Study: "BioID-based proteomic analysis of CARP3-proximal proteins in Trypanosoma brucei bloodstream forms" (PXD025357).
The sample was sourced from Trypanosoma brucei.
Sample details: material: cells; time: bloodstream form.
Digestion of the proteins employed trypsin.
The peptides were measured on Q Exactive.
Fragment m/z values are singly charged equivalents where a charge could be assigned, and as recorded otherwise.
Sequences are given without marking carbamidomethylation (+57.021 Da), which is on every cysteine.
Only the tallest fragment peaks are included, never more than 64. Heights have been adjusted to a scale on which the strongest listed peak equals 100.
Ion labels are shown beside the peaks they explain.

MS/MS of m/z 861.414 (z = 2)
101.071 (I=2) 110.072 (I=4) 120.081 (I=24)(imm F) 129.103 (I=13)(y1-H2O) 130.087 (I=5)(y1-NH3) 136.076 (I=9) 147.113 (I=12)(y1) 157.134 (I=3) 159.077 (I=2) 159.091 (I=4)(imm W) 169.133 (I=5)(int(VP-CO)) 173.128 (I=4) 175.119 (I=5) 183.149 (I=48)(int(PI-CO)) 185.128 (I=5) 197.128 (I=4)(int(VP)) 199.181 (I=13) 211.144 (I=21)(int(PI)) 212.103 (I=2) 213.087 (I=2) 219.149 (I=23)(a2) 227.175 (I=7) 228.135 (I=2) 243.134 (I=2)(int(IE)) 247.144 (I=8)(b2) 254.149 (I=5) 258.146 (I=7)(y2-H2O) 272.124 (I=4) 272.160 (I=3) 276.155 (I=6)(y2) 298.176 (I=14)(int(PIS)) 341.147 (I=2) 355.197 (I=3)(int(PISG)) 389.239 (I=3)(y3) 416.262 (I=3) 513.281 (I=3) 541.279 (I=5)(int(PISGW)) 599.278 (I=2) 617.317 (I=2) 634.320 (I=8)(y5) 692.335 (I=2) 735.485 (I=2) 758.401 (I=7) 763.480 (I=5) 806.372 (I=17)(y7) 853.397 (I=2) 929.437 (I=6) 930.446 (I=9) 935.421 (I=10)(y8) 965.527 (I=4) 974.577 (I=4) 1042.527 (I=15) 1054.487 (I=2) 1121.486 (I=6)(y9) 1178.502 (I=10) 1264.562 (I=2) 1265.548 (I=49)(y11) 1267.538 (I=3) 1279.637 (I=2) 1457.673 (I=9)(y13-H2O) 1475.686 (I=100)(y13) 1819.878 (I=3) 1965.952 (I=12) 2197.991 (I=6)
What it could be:
  FVPISGWQ(deam)GDNMIEK (confident, 99%)
PTMs: deamidation on Q8
Chemical formula: C78H116N18O24S
Precursor neutral mass: 1720.813 Da
Stretches of unproven order: F1-V2, P3-I4, S5-G6, G9-D10, N11-M12